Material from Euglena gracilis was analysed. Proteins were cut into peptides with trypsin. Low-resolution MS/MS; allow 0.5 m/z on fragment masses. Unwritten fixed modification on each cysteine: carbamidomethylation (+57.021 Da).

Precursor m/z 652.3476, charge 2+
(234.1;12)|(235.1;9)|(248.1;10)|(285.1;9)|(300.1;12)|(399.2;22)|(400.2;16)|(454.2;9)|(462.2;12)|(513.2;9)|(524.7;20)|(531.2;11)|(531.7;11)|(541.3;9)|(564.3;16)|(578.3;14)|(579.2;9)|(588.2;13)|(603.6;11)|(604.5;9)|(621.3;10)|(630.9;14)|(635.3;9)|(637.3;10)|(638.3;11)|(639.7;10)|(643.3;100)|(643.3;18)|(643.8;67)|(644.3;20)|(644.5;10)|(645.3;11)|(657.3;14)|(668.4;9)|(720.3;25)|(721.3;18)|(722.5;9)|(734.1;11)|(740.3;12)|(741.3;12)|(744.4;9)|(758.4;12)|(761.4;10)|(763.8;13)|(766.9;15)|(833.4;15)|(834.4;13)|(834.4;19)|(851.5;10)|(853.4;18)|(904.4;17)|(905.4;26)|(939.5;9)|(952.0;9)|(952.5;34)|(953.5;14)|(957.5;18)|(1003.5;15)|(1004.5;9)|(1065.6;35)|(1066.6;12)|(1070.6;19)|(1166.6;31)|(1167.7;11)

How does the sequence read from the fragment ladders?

A neutral mass of 1302.681 Da follows from the precursor at m/z 652.3476 with charge 2+.

From the C-terminus, the y series, with water plus one proton (19.018) as its origin:
y2 234.1: +215.1 = possibly K/Q + S, or N + T
y4 462.2: +228.1 = possibly D + L/I, or E + V, or M + P, or N + N
y6 740.3: +278.1 = possibly D + Y, or F + M, or M + M(+15.99)
y7 853.4: +113.1 = L/I
y8 952.5: +99.1 = V
y9 1065.6: +113.1 = L/I
y10 1166.6: +101.0 = T
Mass difference, last y ion to MH+: 137.1 = H

b ladder (N-terminus first), start = proton (1.007):
b 564.3: +563.3 = an open gap
b 957.5: +393.2 = an open gap
b 1070.6: +113.1 = L/I
How far from the last b ion to MH+ minus water? 215.1 = possibly K/Q + S, or N + T

Joining the ladders at b 957.5 and y 462.2: 115.0 = D

Together the steps give HTLVL[278.1]DL[215.1], with each open stretch written as its mass. Any L could be I.

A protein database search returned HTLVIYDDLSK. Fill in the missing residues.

278.1: YD, 278.090 by calculation
215.1: SK, 215.127 by calculation
The whole peptide comes to 1302.682 Da, against 1302.681 measured.

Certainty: near certain
Ions assigned: 234.1 is y2, 462.2 is y4, 740.3 is y6, 853.4 is y7, 952.5 is y8, 1065.6 is y9, 1166.6 is y10, 564.3 is b5, 957.5 is b8, 1070.6 is b9, 939.5 is b8-H2O, 643.3 is precursor-H2O++, 953.5 is y8 13C, 1066.6 is y9 13C, 1167.7 is y10 13C